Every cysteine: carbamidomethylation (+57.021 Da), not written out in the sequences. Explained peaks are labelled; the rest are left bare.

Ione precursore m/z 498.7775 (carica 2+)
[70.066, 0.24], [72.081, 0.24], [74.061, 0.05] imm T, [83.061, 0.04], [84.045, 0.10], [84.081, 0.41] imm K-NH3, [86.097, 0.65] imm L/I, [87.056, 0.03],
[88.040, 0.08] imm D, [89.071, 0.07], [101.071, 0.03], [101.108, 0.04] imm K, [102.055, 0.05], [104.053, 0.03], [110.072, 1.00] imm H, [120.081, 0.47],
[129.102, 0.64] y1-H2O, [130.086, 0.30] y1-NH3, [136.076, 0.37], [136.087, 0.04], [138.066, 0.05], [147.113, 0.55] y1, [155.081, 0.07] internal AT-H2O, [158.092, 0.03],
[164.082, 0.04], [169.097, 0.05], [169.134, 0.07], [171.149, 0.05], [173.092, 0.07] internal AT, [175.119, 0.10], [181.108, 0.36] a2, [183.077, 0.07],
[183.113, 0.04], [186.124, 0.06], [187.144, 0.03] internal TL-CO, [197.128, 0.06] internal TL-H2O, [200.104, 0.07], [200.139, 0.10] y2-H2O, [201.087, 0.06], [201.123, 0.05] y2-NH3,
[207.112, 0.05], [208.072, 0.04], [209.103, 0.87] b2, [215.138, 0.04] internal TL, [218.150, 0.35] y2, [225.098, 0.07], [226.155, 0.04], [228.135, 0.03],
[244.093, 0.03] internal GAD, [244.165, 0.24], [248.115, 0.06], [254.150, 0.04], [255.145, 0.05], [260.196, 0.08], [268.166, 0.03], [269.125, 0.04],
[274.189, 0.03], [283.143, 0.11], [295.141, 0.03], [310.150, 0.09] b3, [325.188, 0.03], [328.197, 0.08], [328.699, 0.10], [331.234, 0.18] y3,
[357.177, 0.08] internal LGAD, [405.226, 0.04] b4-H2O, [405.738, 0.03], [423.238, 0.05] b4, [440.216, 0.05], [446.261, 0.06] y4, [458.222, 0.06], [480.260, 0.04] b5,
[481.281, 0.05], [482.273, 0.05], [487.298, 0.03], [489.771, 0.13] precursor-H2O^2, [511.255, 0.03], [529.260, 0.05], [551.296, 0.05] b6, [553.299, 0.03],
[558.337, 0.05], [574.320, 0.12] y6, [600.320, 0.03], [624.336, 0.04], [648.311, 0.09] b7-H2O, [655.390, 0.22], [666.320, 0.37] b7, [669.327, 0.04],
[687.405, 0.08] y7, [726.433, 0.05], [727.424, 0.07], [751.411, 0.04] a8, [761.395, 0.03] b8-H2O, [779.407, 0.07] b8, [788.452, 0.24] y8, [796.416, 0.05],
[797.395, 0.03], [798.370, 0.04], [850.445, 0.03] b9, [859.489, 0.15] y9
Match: HATLGADIAK
Estimated probability: 99%
Mods: none | Chemical formula: C43H73N13O14 | Precursor error: +0.5 ppm | Share of listed intensity explained: 63% | Source protein: Outer membrane protein (PBR_0332, D8DXY3) | Location: 478-487 | Organism: Segatella baroniae | Measured neutral mass: 995.540 Da | Cleavage: one end was not made by the enzyme

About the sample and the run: Sample origin: Segatella baroniae B14. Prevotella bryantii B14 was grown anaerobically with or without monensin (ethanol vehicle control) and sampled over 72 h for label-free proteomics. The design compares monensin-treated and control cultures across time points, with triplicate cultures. Conditions of this sample: strain: B14; material: cells; medium: M2-B. The digest was prepared with trypsin. Spectra were recorded on Q Exactive HF using HCD fragmentation.